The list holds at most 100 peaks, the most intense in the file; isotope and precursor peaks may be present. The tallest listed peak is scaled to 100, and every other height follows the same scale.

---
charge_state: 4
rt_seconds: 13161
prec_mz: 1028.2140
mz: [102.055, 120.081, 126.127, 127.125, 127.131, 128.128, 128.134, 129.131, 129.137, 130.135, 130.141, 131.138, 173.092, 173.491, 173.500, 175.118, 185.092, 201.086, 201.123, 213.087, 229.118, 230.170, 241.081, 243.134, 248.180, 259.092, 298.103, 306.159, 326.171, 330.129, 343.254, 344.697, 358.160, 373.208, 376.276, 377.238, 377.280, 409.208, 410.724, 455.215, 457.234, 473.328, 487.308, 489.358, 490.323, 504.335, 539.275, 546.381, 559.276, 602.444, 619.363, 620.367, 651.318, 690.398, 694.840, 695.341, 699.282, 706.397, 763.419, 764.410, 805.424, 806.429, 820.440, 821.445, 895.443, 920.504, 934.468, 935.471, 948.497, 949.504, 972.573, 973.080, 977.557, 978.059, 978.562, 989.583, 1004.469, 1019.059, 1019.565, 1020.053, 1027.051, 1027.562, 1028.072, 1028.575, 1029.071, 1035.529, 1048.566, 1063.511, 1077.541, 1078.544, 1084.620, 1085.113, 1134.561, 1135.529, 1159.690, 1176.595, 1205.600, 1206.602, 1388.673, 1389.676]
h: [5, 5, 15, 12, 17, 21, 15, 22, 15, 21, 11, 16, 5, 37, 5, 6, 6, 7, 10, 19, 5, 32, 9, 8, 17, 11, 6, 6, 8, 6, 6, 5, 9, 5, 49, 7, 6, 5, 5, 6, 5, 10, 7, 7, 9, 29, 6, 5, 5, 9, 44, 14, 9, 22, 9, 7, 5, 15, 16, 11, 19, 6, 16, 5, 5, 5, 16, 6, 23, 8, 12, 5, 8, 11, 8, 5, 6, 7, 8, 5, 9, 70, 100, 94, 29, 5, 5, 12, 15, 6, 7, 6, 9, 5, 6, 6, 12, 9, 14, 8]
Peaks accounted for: 376.276 y1+ +K(+229.16); 504.335 y2+ +Q; 690.398 y4+ +AD; 805.424 y5+ +D; 934.468 y6+ +E; 1063.511 y7+ +E; 1176.595 y8+ +L; 1388.673 y10+ +PD; 694.840 y10++; 377.238 b1+ +(+229.16)-F; 490.323 b2+ +L; 619.363 b3+ +E; 706.397 b4+ +S; 763.419 b5+ +G; 820.440 b6+ +G; 948.497 b7+ +Q; 1077.541 b8+ +E; 1134.561 b9+ +G; 1205.600 b10+ +A; 487.308 y2-NH3+; 920.504 a7+; 173.092 int EA-CO; 185.092 int PD-CO; 201.086 int EA; 201.123 int DL-CO; 213.087 int PD; 229.118 int DL; 241.081 int EE-H2O; 243.134 int LE; 259.092 int EE; 326.171 int PDL; 330.129 int EEA; 358.160 int DLE; 455.215 int EPDL; 699.282 int PDLEED; 102.055 Imm-E; 120.081 Imm-F; 230.170 whole tag; 126.127 reporter; 127.125 reporter; 127.131 reporter; 128.128 reporter; 128.134 reporter; 129.131 reporter; 129.137 reporter; 130.135 reporter; 130.141 reporter; 131.138 reporter; 377.280 y1+ isotope; 620.367 b3+ isotope; 695.341 y10++ isotope; 806.429 y5+ isotope; 821.445 b6+ isotope; 935.471 y6+ isotope; 949.504 b7+ isotope; 1078.544 b8+ isotope; 1206.602 b10+ isotope; 1389.676 y10+ isotope
Possible identities:
  (+229.16)-FLESGGQEGAGGDDDLEDLEEAEEPDLEEDADQK(+229.16) 99%
Chemical formula: C165[13C]8H263N39[15N]2O74
Precursor error: -0.4 ppm
Share of listed intensity explained: 56%
Cleavages seen: 18 of 33
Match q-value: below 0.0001
Measured neutral mass: 4108.827 Da

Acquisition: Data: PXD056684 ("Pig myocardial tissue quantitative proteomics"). The material is from Sus scrofa domesticus. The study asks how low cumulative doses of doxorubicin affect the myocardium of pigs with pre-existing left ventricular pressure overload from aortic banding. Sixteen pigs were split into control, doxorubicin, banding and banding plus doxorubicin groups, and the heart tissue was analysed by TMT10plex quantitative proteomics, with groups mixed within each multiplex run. Experimental condition: strain: Large White; material: myocardial tissue. Proteolysis was carried out with trypsin. Spectra were recorded on Orbitrap Fusion using HCD fragmentation.